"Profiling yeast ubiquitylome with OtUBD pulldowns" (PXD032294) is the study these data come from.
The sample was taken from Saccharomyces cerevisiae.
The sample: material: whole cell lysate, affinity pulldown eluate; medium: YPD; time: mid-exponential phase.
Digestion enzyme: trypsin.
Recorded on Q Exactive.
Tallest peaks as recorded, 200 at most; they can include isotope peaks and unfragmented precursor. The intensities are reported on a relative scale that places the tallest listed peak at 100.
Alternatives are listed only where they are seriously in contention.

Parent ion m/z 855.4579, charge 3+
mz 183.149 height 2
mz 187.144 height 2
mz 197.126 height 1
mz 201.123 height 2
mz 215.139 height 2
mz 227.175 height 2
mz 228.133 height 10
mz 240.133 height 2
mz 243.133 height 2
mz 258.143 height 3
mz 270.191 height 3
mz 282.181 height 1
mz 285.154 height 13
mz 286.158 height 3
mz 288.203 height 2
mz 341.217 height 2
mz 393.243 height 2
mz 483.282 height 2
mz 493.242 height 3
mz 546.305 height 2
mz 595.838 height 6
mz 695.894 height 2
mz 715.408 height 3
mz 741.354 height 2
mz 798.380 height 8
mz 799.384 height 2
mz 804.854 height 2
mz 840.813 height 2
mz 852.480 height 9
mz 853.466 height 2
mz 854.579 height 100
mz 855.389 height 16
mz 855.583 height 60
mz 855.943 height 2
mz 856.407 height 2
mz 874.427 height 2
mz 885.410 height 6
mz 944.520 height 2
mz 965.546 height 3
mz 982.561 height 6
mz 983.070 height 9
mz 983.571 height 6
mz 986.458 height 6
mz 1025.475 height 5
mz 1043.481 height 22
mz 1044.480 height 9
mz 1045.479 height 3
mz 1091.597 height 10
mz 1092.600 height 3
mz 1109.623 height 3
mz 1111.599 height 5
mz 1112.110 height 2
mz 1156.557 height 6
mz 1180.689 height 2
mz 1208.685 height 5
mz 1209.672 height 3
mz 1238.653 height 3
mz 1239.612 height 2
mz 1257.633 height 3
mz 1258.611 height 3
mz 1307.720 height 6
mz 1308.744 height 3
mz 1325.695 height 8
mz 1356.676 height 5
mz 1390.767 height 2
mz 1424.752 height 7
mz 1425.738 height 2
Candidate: RLPPGLSMLGSVVTLGTSGFTSMQK
Estimated probability: 99%
Mods: none
Protein match: Aminopeptidase 2, mitochondrial (APE2, P32454)
Residues: 877-901
Measured neutral mass: 2563.352 Da
Marked peaks: 187.144 internal TL-CO, 197.126 internal TL-H2O, 201.123 internal LS, 215.139 internal TL, 258.143 y2-NH3, 270.191 b2, 483.282 b9(2+), 493.242 y4, 546.305 b11-H2O(2+), 595.838 b12-H2O(2+), 695.894 b14-H2O(2+), 741.354 y6, 798.380 y7, 799.384 y7 13C, 852.480 b8, 885.410 y8, 965.546 b9, 986.458 y9, 1025.475 y10-H2O, 1043.481 y10, 1044.480 y10 13C, 1045.479 y10 13C2, 1091.597 b11-H2O, 1092.600 b11-H2O 13C, 1109.623 b11, 1156.557 y11, 1180.689 a12, 1208.685 b12, 1239.612 y12-H2O, 1356.676 y13, 1390.767 b14-H2O